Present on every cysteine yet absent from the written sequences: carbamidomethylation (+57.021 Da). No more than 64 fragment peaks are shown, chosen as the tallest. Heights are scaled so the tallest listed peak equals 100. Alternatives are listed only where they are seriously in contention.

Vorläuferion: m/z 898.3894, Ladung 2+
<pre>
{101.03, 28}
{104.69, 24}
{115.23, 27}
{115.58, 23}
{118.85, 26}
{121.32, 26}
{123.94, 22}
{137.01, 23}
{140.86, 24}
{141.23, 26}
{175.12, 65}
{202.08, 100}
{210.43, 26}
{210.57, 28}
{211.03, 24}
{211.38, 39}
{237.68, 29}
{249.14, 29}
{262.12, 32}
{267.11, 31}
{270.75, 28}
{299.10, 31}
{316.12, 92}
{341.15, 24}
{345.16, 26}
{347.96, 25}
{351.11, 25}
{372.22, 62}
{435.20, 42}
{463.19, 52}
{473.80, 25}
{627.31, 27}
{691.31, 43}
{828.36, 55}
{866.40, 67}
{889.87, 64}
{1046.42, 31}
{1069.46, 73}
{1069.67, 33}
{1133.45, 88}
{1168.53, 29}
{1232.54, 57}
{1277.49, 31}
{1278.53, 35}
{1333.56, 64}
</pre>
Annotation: b2 = 202.08; int(NF) = 262.12; b3-NH3 = 299.10; b3 = 316.12; y3 = 372.22; a4 = 435.20; b4 = 463.19; y6-CH4SO = 627.31; y6 = 691.31; y7 = 828.36; precursor-NH3++ = 889.87; y9 = 1046.42; y10 = 1133.45; y11-CH4SO = 1168.53; y11 = 1232.54; y12 = 1333.56
Best candidate: SNNFTVSSMHGDM(ox)PQK (confidence 99%)
Modifications: oxidation on M13
Calculated monoisotopic mass: 1794.7665 Da
Intensity explained: 49%
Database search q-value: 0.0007
Neutral mass: 1794.764 Da

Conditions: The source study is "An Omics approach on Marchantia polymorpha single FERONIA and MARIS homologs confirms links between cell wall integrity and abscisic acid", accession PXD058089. The sample originates from Marchantia polymorpha. Recorded for this sample: run type: fraction series; material: thallus with rhizoids; pooled conditions: Tak-1, Tak-2, Mpfer-1, Mpmri-1; extract: strong cation exchange fractionation; fraction: SCX fraction 7. Cleaved with trypsin. Peptides were fragmented with HCD and the spectra were recorded on Q Exactive Plus.